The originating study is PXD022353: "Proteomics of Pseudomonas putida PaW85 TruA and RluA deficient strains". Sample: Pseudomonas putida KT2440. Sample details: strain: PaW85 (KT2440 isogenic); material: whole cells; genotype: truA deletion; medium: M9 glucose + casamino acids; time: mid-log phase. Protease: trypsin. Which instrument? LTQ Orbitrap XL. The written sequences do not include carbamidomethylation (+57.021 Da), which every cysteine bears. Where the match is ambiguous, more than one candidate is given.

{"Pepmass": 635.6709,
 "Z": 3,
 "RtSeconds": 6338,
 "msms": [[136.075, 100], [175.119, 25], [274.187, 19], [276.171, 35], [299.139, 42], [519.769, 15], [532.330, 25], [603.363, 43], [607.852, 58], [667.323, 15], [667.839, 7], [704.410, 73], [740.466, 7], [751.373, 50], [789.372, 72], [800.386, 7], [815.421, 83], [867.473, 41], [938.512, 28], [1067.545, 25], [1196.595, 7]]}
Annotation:
136.075 Imm-Y
175.119 y1
276.171 b2
519.769 b9++
532.330 y4
603.363 y5
667.323 y11++
704.410 y6
751.373 y13++
815.421 y14++
867.473 y7
938.512 y8
1067.545 y9
1196.595 y10
Rank 1: FKKPAHEEAYTALMLR (confidence 0.99)
PTMs: none; Molecular formula: C87H137N23O23S; Mass error: -3.7 ppm; Bond coverage: 11 of 15; Protein's organism: Pseudomonas putida; Stretches of unproven order: F1-K2, P4-A5, L13-L15